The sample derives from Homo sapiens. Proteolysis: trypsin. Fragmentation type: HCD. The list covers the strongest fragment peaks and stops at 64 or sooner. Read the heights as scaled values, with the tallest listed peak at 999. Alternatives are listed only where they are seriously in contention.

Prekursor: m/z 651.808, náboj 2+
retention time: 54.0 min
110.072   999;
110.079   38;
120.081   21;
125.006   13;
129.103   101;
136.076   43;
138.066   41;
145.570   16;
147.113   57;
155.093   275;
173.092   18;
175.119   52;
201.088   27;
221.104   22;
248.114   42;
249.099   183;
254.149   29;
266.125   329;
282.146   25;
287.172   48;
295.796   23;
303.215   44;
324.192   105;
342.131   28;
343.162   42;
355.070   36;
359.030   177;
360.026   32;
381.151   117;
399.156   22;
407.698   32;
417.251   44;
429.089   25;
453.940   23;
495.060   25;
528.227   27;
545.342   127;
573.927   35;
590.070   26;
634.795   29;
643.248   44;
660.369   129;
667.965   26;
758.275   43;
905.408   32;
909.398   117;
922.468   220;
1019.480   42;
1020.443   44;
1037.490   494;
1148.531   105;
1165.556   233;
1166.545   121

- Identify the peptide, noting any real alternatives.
  1. HQDFDDLERK [0.99]

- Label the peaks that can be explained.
  110.072 imm(H) | 120.081 imm(F) | 129.103 y1-H2O | 147.113 y1 | 248.114 b2-H2O | 249.099 b2-NH3 | 266.125 b2 | 303.215 y2 | 381.151 b3 | 528.227 b4 | 545.342 y4 | 643.248 b5 | 660.369 y5 | 758.275 b6 | 922.468 y7 | 1019.480 y8-H2O | 1037.490 y8 | 1148.531 y9-NH3 | 1165.556 y9

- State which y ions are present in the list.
  y1, y2, y4, y5, y7, y8 and y9.

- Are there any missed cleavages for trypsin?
  The number of missed sites is 1: after R9.

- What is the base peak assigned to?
  It is imm(H) at m/z 110.072: the immonium ion of histidine.